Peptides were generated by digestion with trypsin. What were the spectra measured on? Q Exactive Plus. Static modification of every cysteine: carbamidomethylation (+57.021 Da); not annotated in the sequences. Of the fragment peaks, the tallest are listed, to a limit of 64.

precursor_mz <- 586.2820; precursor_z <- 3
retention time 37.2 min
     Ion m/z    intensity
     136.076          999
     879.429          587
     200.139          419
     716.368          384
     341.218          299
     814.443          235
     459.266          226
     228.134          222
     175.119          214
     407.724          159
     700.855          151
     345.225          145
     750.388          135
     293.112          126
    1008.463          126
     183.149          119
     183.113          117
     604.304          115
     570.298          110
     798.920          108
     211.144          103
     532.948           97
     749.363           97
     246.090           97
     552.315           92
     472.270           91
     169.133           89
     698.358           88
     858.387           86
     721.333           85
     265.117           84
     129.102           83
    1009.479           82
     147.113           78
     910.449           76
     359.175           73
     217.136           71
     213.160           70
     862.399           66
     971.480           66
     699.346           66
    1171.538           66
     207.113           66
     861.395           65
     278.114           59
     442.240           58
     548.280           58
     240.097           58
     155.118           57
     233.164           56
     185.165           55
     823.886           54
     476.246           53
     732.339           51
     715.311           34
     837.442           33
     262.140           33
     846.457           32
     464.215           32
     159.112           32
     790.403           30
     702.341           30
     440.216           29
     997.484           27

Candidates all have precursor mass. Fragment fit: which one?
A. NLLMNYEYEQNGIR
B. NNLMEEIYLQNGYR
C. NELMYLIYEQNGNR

The answer is A. Compare the matched b and y ions: 11 for A, 2 for B and 1 for C.

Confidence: very strong, 99%
What each peak is: imm Y 136.076, y1 175.119, a2 200.139, b2 228.134, MN internal 246.090, YE-CO internal 265.117, NY internal 278.114, YE internal 293.112, b3 341.218, y3 345.225, LMN internal 359.175, y7(2+) 440.216, y4-NH3 442.240, y4 459.266, y5-NH3 570.298, y6-H2O 698.358, y6-NH3 699.346, y6 716.368, b6-NH3 732.339, b6 749.363, y7-NH3 862.399, y7 879.429, y8 1008.463, y9 1171.538